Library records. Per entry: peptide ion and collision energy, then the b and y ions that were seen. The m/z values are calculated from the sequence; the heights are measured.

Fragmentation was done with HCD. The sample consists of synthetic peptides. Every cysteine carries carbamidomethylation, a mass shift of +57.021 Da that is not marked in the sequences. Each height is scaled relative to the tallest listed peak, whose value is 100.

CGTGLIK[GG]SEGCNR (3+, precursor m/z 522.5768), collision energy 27
175.119 / 6 <y1>
218.059 / 12 <b2>
253.611 / 1 <y4++>
289.162 / 3 <y2>
319.107 / 11 <b3>
361.648 / 2 <y6++>
422.721 / 4 <b7++>
449.193 / 6 <y3>
466.237 / 16 <b8++>
482.717 / 41 <y7++>
489.213 / 29 <b5>
506.214 / 64 <y4>
530.758 / 2 <b9++>
539.259 / 19 <y8++>
595.801 / 4 <y9++>
602.297 / 23 <b6>
624.312 / 9 <y10++>
635.257 / 34 <y5>
674.836 / 9 <y11++>
703.346 / 6 <y12++>
722.289 / 100 <y6>
844.435 / 2 <b7>
931.467 / 8 <b8>
964.427 / 13 <y7>
1077.511 / 2 <y8>

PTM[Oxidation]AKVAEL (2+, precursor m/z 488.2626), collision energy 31
132.102 / 100 <y1>
199.108 / 71 <b2>
261.145 / 15 <y2>
332.182 / 7 <y3>
346.143 / 27 <b3>
358.194 / 18 <b7++>
417.180 / 51 <b4>
422.715 / 33 <b8++>
439.736 / 19 <y8++>
545.275 / 33 <b5>
559.345 / 25 <y5>
630.382 / 51 <y6>
644.344 / 23 <b6>
715.381 / 20 <b7>
777.417 / 75 <y7>
844.423 / 30 <b8>
878.465 / 74 <y8>

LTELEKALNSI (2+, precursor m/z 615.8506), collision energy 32
132.102 / 36 <y1>
215.139 / 100 <b2>
219.134 / 82 <y2>
333.177 / 14 <y3>
344.182 / 43 <b3>
393.224 / 2 <b7++>
444.263 / 2 <y8++>
446.261 / 3 <y4>
457.266 / 12 <b4>
517.298 / 5 <y5>
550.303 / 12 <b10++>
559.309 / 2 <y10++>
586.308 / 11 <b5>
645.393 / 41 <y6>
714.403 / 7 <b6>
774.436 / 61 <y7>
785.440 / 39 <b7>
887.520 / 59 <y8>
898.524 / 23 <b8>
1012.567 / 16 <b9>
1016.562 / 69 <y9>
1099.599 / 11 <b10>
1117.610 / 26 <y10>

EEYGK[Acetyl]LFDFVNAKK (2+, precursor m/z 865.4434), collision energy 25
147.113 / 14 <y1>
259.092 / 17 <b2>
275.208 / 9 <y2>
346.245 / 9 <y3>
422.156 / 3 <b3>
460.288 / 20 <y4>
559.356 / 12 <y5>
626.358 / 12 <y10++>
649.283 / 22 <b5>
654.869 / 22 <y11++>
706.425 / 38 <y6>
736.401 / 100 <y12++>
762.367 / 14 <b6>
800.922 / 9 <y13++>
821.452 / 37 <y7>
909.435 / 8 <b7>
968.520 / 74 <y8>
1024.462 / 13 <b8>
1081.604 / 75 <y9>
1251.710 / 15 <y10>
1270.599 / 7 <b10>
1308.731 / 32 <y11>
1471.794 / 11 <y12>

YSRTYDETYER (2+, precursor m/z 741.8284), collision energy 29
175.119 / 46 <y1>
251.103 / 6 <b2>
304.162 / 3 <y2>
407.204 / 11 <b3>
467.225 / 3 <y3>
508.720 / 2 <b8++>
568.273 / 26 <y4>
616.781 / 8 <y9++>
660.297 / 3 <y10++>
697.315 / 98 <y5>
786.342 / 100 <b6>
812.342 / 10 <y6>
915.384 / 24 <b7>
975.405 / 12 <y7>
1016.432 / 14 <b8>
1076.453 / 27 <y8>
1179.495 / 13 <b9>
1308.538 / 36 <b10>

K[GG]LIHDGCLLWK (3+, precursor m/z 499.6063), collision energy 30
147.113 / 68 <y1>
333.192 / 84 <y2>
356.229 / 13 <b2>
361.203 / 19 <b5++>
446.276 / 31 <y3>
469.313 / 15 <b3>
469.729 / 11 <b7++>
514.753 / 100 <y8++>
526.271 / 12 <b8++>
559.360 / 24 <y4>
571.295 / 100 <y9++>
582.813 / 7 <b9++>
627.837 / 59 <y10++>
719.391 / 19 <y5>
721.399 / 17 <b5>
776.412 / 42 <y6>
891.439 / 61 <y7>
938.451 / 8 <b7>
1028.498 / 30 <y8>
1141.582 / 11 <y9>
1164.619 / 7 <b9>

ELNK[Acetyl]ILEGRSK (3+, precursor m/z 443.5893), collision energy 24
147.113 / 2 <y1>
224.137 / 10 <y4++>
243.134 / 4 <b2>
288.659 / 16 <y5++>
345.201 / 44 <y6++>
401.743 / 50 <y7++>
447.267 / 17 <y4>
486.795 / 41 <y8++>
527.282 / 4 <b4>
543.817 / 100 <y9++>
576.310 / 40 <y5>
600.359 / 8 <y10++>
640.366 / 3 <b5>
689.394 / 26 <y6>
802.478 / 7 <y7>

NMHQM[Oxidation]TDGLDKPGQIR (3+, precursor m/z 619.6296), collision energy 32
175.119 / 9 <y1>
246.091 / 2 <b2>
285.672 / 11 <y5++>
349.719 / 11 <y6++>
383.150 / 8 <b3>
407.233 / 3 <y7++>
466.173 / 2 <b8++>
473.283 / 6 <y4>
492.285 / 17 <y9++>
511.208 / 7 <b4>
549.799 / 2 <y10++>
570.336 / 100 <y5>
658.244 / 2 <b5>
673.840 / 5 <y12++>
698.431 / 11 <y6>
737.870 / 8 <y13++>
759.291 / 2 <b6>
806.399 / 13 <y14++>
813.458 / 13 <y7>
874.318 / 5 <b7>
931.340 / 9 <b8>
983.563 / 4 <y9>
1044.424 / 4 <b9>
1159.451 / 7 <b10>
1199.638 / 2 <y11>

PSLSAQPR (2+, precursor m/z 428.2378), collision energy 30
175.119 / 2 <y1>
185.092 / 27 <b2>
272.172 / 7 <y2>
298.176 / 3 <b3>
385.208 / 2 <b4>
400.230 / 4 <y3>
471.267 / 15 <y4>
558.299 / 55 <y5>
671.383 / 61 <y6>
758.416 / 100 <y7>

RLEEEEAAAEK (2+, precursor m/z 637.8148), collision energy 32
147.113 / 34 <y1>
276.155 / 18 <y2>
347.193 / 11 <y3>
393.685 / 5 <b6++>
399.235 / 5 <b3>
418.230 / 7 <y4>
429.204 / 39 <b7++>
464.722 / 8 <b8++>
489.267 / 8 <y5>
500.241 / 2 <b9++>
528.278 / 4 <b4>
618.309 / 2 <y6>
657.320 / 7 <b5>
747.352 / 2 <y7>
786.363 / 22 <b6>
857.400 / 100 <b7>
876.395 / 2 <y8>
928.437 / 38 <b8>
999.474 / 43 <b9>
1005.437 / 2 <y9>
1118.521 / 2 <y10>
1128.517 / 40 <b10>

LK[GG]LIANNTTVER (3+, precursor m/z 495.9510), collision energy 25
175.119 / 9 <y1>
202.119 / 1 <y3++>
252.642 / 3 <y4++>
303.166 / 4 <y5++>
304.162 / 13 <y2>
327.221 / 2 <b5++>
356.229 / 13 <b2>
360.188 / 1 <y6++>
384.242 / 4 <b6++>
403.230 / 40 <y3>
417.209 / 2 <y7++>
441.264 / 7 <b7++>
469.313 / 10 <b3>
491.788 / 14 <b8++>
504.278 / 100 <y4>
509.270 / 2 <y9++>
582.397 / 21 <b4>
605.325 / 34 <y5>
653.434 / 23 <b5>
686.881 / 2 <y11++>
719.368 / 13 <y6>
767.477 / 19 <b6>
833.411 / 2 <y7>
881.520 / 9 <b7>

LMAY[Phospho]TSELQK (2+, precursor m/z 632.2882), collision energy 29
147.113 / 7 <y1>
245.132 / 25 <b2>
275.171 / 6 <y2>
316.169 / 7 <b3>
388.255 / 7 <y3>
510.226 / 22 <y8++>
517.298 / 3 <y4>
559.199 / 3 <b4>
575.746 / 31 <y9++>
604.330 / 9 <y5>
705.378 / 21 <y6>
876.321 / 2 <b7>
948.407 / 25 <y7>
1019.445 / 100 <y8>
1150.485 / 11 <y9>